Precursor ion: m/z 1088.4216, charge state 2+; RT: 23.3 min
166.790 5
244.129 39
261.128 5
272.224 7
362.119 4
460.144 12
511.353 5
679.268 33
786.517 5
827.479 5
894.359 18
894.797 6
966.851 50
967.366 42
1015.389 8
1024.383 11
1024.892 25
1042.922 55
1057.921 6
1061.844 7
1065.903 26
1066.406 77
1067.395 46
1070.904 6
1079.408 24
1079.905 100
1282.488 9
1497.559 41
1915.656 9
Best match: TTC(cam)C(cam)RPSC(cam)C(cam)VSSC(cam)C(cam)RPQ
P(correct): 0.80
Measured neutral mass: 2174.829 Da
Interpreted peaks: 1079.905 = precursor-NH3 2+; 966.851 = b15 2+; 1497.559 = y12; 244.129 = y2; 679.268 = b5; 1079.408 = precursor-H2O 2+; 894.359 = y7; 1915.656 = b15-NH3; 1282.488 = b10; 1015.389 = b16 2+

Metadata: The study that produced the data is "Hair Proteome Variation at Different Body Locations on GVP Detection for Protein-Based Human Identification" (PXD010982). Sample: Homo sapiens. Recorded for this sample: material: hair. Enzyme used for proteolysis: trypsin. Data were collected with HCD fragmentation on Q Exactive.